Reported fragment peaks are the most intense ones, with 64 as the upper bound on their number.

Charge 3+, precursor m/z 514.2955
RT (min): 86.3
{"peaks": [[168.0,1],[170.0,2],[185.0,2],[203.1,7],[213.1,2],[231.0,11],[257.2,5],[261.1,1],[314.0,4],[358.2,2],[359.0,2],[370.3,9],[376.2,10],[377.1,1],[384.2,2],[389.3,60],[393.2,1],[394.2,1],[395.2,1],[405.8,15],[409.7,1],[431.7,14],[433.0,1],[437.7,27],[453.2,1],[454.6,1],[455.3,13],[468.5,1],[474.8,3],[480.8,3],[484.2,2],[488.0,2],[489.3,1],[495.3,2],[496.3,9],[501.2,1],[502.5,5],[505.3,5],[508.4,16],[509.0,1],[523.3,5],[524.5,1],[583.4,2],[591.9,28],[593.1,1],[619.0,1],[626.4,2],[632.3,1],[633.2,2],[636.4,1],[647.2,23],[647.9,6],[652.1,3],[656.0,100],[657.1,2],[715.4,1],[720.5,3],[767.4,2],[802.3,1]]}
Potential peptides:
#1 TEQC(cam)LVALLHK(tmt) (very high)
PTMs: carbamidomethylation on C4 and a TMT 6/10/11-plex tag on K11; Chemical formula: C65[13C]4H118N17[15N]O19S; Theoretical neutral mass: 1539.8646 Da; Backbone bonds with an ion: 9 of 10; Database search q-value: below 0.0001; Protein match: Tyrosine-protein kinase BAZ1B (BAZ1B, Q9UIG0); Order taken from the database: C4-L5
Fragment assignments:
a2	203.1
b2	231.0
y2^2	257.2
y3^2	314.0
y4^2	370.3
y1	376.2
y1+i	377.1
y5^2	405.8
y9^3	437.7
y6^2	455.3
y10^3	480.8
y2-NH3	496.3
p-H2O^3	508.4
y8^2	591.9
y9^2	656.0
y10^2	720.5

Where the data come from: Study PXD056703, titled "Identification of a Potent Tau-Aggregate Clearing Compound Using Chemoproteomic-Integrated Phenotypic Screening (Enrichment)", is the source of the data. The material is from Homo sapiens. Sample details: strain: SH-SY5Y; material: cell lysate; extract: streptavidin enrichment of probe-labelled proteins. The proteins underwent trypsin digestion. Instrument = Orbitrap Fusion Lumos; fragmentation = CID. Fragments were measured at unit resolution, so match them within 0.5 m/z.